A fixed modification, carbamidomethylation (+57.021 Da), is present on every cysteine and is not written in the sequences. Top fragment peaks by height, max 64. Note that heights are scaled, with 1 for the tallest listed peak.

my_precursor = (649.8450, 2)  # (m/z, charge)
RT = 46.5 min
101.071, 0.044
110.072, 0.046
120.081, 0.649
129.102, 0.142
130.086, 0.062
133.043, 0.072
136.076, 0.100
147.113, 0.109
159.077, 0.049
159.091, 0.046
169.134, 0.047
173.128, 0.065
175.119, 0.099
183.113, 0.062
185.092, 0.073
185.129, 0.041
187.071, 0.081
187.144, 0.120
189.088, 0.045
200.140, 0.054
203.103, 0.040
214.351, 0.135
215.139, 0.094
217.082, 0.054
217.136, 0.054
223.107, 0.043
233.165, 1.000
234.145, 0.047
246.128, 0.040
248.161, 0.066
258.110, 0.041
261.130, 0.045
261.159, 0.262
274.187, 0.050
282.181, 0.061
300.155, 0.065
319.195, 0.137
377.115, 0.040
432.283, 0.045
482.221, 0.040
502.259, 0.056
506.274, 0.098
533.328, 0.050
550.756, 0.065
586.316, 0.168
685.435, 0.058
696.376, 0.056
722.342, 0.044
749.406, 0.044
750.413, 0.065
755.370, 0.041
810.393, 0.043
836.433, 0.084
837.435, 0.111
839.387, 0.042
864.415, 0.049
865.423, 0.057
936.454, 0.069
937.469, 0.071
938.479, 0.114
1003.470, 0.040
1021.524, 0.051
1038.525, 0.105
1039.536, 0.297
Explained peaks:
* 233.165 = a_2
* 120.081 = Imm-F
* 261.159 = b_2
* 129.102 = y_1-H2O
* 319.195 = y_3
* 187.144 = int IT-CO
* 147.113 = y_1
* 1038.525 = y_10
* 215.139 = int IT
* 836.433 = y_8
* 185.092 = int TT-H2O
* 937.469 = y_9
* 248.161 = y_2
* 130.086 = y_1-NH3
* 217.082 = int SE
* 1021.524 = y_10-NH3
* 533.328 = y_5
* 432.283 = y_4
* 189.088 = int TS
* 749.406 = y_7
* 185.129 = int IA
* 203.103 = int TT
Shortlist:
1) FITTSSETIATK	0.99
Modifications: none; Precursor mass error: -0.8 ppm; Matched intensity: 54%; Cleavages seen: 9 of 11; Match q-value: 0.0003; Source protein: Interphotoreceptor matrix proteoglycan 1 (Impg1, Q8R1W8); Location: 562-573; Order not fixed by the main ion series: F1-I2, S6-E7

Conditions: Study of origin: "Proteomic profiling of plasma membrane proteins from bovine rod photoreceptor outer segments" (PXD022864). The study covers Bos taurus and Mus musculus. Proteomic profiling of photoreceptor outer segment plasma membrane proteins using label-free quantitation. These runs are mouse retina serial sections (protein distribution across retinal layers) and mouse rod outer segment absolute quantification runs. Experimental condition: material: retina serial section; section number: 4. enzyme=trypsin. Note that the data were acquired on Q Exactive HF with HCD fragmentation.